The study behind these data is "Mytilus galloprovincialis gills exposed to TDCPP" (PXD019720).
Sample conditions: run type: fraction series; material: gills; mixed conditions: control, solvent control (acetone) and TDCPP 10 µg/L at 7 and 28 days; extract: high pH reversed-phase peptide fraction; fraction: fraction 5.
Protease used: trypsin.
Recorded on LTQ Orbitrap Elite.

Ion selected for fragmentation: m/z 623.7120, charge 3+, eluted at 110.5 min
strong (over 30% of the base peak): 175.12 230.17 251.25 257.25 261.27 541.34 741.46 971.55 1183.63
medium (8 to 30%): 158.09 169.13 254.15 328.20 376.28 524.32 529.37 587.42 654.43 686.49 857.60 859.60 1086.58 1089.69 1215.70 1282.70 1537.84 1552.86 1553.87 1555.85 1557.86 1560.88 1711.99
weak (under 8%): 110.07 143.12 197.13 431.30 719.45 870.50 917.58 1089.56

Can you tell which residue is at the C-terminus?
Arginine, R.

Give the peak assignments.
158.09 → y1-NH3
169.13 → int(VP-CO)
175.12 → y1
197.13 → int(VP)
230.17 → cleaved tag
254.15 → int(PVG)
328.20 → y3-NH3
524.32 → y5-NH3
541.34 → y5
587.42 → b1
654.43 → y6
686.49 → b2
741.46 → y7
870.50 → y8
971.55 → y9
1086.58 → y10
1183.63 → y11
1215.70 → b7
1282.70 → y12

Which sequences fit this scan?
[+229.1629]-K[+229.1629]VPDTESIPVGLR (prob. 99%)

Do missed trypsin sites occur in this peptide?
The count is 1, after K1.

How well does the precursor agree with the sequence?
The error is +0.3 ppm, given a calculated m/z of 623.7118.

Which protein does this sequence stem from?
EF-hand domain-containing protein (MGAL_10B077655, A0A8B6E1Q4), residues 116 to 128; it is shared, with other genes numbering 1.